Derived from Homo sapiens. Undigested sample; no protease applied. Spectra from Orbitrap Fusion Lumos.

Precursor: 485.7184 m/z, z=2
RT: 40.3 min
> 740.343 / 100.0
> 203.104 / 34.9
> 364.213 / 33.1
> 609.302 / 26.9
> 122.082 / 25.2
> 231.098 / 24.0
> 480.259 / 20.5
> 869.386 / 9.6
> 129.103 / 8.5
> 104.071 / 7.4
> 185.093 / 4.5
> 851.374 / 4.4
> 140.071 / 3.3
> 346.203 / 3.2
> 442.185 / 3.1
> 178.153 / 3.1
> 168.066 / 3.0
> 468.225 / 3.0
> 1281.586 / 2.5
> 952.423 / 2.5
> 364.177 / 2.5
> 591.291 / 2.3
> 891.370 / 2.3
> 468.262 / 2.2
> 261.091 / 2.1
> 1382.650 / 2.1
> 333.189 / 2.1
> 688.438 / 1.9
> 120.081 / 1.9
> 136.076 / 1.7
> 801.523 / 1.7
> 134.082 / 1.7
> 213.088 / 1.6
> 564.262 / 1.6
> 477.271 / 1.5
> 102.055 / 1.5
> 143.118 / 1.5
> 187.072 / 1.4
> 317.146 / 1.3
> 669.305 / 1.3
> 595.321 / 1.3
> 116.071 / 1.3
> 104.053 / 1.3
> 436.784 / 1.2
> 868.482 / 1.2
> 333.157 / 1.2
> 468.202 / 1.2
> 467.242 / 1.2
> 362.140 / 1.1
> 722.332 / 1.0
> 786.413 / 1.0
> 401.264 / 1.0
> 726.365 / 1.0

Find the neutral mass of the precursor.
969.422 Da, from (m/z − 1.00728) × 2.

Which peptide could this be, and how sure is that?
1) TEMEFRSA, 0.99

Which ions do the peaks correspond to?
102.055 immonium E, 104.053 immonium M, 120.081 immonium F, 203.104 a2, 213.088 b2-H2O, 231.098 b2, 261.091 int(EM), 333.189 y3, 362.140 b3, 480.259 y4, 564.262 int(MEFR), 591.291 y5-H2O, 609.302 y5, 722.332 y6-H2O, 740.343 y6, 851.374 y7-H2O, 869.386 y7

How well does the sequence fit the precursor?
Calculated m/z: 485.7186; error: -0.3 ppm.

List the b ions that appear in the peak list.
b2 and b3.